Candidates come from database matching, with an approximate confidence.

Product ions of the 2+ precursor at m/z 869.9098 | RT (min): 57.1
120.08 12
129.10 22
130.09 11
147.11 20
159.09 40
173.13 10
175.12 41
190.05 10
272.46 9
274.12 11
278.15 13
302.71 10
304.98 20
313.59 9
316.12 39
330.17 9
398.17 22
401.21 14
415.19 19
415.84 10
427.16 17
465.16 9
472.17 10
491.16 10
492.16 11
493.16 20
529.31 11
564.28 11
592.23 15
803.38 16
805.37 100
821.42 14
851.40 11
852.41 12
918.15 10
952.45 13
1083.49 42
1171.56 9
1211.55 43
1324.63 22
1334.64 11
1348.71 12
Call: SGGNVLQMMYEKPER (firm)
Molecular formula: C73H119N21O24S2
Error: -7.3 ppm
Share of listed intensity explained: 36%
Bonds covered: 9 of 14
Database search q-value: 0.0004
Source protein: Deoxycytidine kinase (Dck, P43346)
Residues: 77-91
Organism: Mus musculus
Neutral mass: 1737.805 Da
Identified fragments: 175.12 is y1 | 316.12 is b4 | 398.17 is b5-17 | 401.21 is y3 | 415.19 is b5 | 529.31 is y4 | 821.42 is y6 | 952.45 is y7 | 1083.49 is y8 | 1211.55 is y9 | 1324.63 is y10

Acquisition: Derived from Mus musculus. The sample: material: male germ cells; fraction: fraction 3. Proteolytic enzyme: trypsin. Run on Q Exactive HF, fragmented with HCD.